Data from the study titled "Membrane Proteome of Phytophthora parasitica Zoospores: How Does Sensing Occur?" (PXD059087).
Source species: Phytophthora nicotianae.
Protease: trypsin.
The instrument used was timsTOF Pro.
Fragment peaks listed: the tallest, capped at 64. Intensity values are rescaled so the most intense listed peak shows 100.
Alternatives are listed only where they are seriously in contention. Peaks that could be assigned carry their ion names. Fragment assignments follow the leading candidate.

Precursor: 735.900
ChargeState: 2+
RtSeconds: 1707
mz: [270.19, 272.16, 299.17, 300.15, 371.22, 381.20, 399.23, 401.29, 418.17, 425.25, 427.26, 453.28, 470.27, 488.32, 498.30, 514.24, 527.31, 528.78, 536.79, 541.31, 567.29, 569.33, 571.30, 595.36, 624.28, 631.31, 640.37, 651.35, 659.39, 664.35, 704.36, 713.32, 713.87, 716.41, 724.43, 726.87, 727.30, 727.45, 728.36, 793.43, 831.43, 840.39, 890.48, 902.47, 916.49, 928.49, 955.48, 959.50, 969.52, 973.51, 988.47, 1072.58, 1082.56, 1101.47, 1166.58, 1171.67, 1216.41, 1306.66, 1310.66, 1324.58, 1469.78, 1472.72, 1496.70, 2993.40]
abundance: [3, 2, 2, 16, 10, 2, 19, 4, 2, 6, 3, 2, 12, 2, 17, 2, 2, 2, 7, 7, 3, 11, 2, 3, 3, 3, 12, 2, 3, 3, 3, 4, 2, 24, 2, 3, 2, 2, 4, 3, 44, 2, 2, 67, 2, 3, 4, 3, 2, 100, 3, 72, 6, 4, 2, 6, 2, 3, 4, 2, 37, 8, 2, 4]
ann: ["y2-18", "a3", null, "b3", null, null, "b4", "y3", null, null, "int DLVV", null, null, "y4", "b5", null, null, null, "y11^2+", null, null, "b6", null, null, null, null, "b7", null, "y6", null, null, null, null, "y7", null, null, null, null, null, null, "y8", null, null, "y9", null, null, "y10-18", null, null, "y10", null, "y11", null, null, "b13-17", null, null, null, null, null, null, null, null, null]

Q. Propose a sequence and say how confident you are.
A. {"ADLVVAADGGNSIIR": "very high, 99%"}